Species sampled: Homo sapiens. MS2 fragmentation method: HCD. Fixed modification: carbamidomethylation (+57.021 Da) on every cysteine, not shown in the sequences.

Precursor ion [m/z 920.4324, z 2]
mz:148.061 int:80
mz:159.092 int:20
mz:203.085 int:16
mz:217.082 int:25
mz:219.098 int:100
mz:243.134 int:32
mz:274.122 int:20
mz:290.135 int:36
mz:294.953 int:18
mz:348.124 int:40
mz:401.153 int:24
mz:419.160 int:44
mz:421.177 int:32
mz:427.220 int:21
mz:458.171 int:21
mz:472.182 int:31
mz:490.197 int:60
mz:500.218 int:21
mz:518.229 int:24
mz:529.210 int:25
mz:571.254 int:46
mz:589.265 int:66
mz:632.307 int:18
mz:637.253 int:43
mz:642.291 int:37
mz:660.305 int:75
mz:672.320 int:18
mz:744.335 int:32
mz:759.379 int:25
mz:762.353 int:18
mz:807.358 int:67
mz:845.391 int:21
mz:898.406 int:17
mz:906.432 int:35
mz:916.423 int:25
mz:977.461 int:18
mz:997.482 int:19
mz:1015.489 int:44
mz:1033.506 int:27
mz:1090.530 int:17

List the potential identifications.
1. LETTWMTAVGLSEMAAE, almost certain, 99%

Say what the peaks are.
- 148.061: y1
- 159.092: W immonium
- 203.085: internal MA
- 217.082: internal SE
- 219.098: y2
- 243.134: b2
- 274.122: internal MAA
- 290.135: y3
- 348.124: internal SEM
- 419.160: internal SEMA
- 421.177: y4
- 427.220: b4-18
- 518.229: internal ETTW
- 637.253: y6
- 744.335: b6-18
- 762.353: b6
- 807.358: y8
- 845.391: b7-18
- 906.432: y9
- 916.423: b8-18
- 977.461: y10
- 1015.489: b9-18
- 1033.506: b9
- 1090.530: b10

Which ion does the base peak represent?
The peak at m/z 219.098 is the ion y2, which here means the last 2 residues (AE), charge 1+.

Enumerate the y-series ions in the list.
y1, y2, y3, y4, y6, y8, y9 and y10.

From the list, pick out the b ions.
b2, b6, b9 and b10.